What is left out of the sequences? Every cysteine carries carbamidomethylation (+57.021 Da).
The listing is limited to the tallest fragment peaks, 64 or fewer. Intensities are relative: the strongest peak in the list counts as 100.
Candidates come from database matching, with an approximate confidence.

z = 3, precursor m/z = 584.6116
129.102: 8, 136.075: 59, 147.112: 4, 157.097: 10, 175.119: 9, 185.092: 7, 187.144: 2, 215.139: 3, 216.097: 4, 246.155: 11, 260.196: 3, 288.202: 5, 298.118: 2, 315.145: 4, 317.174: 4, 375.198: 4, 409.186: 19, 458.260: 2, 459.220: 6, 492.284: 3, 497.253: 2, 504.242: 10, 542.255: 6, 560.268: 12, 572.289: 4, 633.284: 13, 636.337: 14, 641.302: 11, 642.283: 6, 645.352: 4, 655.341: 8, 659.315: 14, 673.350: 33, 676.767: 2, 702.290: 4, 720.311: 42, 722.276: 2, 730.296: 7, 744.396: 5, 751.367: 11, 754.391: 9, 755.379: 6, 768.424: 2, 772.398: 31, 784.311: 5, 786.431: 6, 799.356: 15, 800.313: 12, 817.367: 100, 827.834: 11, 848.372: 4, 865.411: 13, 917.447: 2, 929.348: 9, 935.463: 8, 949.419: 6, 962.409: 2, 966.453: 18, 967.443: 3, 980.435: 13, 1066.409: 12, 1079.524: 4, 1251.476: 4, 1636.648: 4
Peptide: KEWQSIYPSEEEAR
How sure: 0.99
Chemical formula: C77H114N20O27 | Theoretical neutral mass: 1750.8162 Da | Error: -1.9 ppm | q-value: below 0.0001 | Source protein: Uncharacterized protein (SMACR_00206, A0A8S9A4A3) | Residues: 453-466 | Organism: Sordaria macrospora | Order not fixed by the main ion series: K1-Q4
Ions assigned: {"136.075": "Y immonium", "157.097": "internal PS-28", "175.119": "y1", "185.092": "internal PS", "216.097": "internal QS", "246.155": "y2", "315.145": "internal WQ", "375.198": "y3", "409.186": "y7^2", "504.242": "y4", "560.268": "b9^2", "572.289": "b4", "633.284": "y5", "641.302": "b5-18", "642.283": "b5-17", "659.315": "b5", "720.311": "y6", "754.391": "b6-18", "755.379": "b6-17", "772.398": "b6", "799.356": "y7-18", "817.367": "y7", "917.447": "b7-18", "935.463": "b7", "962.409": "y8-18", "980.435": "y8"}
Probable co-eluting peptide: SGKGETIITNDGSTMLK, 3+, precursor 584.63. Ions: y1 147.112, y2 260.196, b5 459.220, y4 492.284, y6 636.337, b7 673.350, y7 751.367, b8 786.431, y8 865.411, y9 966.453

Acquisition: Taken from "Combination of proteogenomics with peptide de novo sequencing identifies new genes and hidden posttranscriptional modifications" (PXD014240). Organism of origin: Sordaria macrospora. The sample: strain: R19027 (wild type); genotype: wild type; genome: PRJNA391581; material: mycelium; time: 7 days; medium: BMM liquid medium; method: trypsin digestion, pH 8. The digestion used trypsin.